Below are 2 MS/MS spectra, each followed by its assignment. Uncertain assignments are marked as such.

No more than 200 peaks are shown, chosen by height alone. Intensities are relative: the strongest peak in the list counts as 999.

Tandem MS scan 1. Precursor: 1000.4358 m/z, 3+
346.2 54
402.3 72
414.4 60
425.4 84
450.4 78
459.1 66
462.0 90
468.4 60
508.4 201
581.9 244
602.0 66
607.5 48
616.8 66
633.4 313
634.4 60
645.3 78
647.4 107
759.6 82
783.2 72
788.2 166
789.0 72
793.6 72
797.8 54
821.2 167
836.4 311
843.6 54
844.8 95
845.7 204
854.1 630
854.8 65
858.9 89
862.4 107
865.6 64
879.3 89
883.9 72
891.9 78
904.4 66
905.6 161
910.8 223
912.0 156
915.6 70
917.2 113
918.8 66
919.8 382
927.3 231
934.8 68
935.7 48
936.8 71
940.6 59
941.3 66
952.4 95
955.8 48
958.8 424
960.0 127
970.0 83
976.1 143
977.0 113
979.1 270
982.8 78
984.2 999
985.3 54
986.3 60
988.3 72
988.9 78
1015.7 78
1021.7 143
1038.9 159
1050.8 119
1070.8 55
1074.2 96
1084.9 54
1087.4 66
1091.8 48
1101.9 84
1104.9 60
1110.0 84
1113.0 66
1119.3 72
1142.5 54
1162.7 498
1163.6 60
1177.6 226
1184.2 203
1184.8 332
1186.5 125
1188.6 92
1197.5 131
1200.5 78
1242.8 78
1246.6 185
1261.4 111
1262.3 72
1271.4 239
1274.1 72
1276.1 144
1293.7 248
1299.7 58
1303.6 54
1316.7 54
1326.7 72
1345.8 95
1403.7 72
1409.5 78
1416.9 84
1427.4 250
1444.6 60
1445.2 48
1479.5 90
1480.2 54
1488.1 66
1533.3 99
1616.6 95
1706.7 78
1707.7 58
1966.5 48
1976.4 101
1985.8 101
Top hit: SLDQTDMHGDSEYNIMFGPDIC[+71.0371]GPGTK
Confidence: 0.90
Species: Homo sapiens
Observed mass: 2998.286 Da
Explained peaks: y4 (402.3); y10(2+) (508.4); y11(2+) (581.9); y6 (633.4); y6+i (634.4); y12(2+) (647.4); y8-H2O (843.6); b15(2+) (854.1); b16(2+) (919.8); y9-H2O (940.6); y9 (958.8); b17-H2O(2+) (984.2); y10 (1015.7); b18(2+) (1021.7); y11 (1162.7); y11+i (1163.6); b21(2+) (1184.2); b22(2+) (1271.4); y12 (1293.7); b12 (1316.7); b26(2+) (1427.4); b13 (1479.5); b15 (1706.7); b15+i (1707.7)

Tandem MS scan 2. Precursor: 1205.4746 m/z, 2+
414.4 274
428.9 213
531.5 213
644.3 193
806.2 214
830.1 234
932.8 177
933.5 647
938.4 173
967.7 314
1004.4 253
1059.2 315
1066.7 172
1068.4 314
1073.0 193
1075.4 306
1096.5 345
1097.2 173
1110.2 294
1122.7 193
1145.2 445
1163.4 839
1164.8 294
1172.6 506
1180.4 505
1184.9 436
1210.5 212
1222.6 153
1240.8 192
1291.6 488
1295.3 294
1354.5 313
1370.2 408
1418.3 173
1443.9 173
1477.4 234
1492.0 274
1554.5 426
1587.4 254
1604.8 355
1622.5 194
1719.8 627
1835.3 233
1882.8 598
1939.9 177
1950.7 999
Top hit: AQPYDPNFYDETYDYGGFTM(ox)
Confidence: 0.55
Observed mass: 2408.935 Da
Explained peaks: y3 (414.4); a6 (644.3); y7 (806.2); b8 (933.5); b9 (1096.5); y12 (1477.4); b13 (1604.8); b14 (1719.8); b15 (1882.8); b16 (1939.9); y16 (1950.7)

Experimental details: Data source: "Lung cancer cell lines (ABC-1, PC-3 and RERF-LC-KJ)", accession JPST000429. This one is from Homo sapiens. Conditions of this sample: strain: PC-3; material: cells; health: lung adenocarcinoma. Proteins were subjected to digestion with trypsin. Note that the data were acquired on LTQ Orbitrap with CID fragmentation. Fragments were measured at unit resolution, so match them within 0.5 m/z.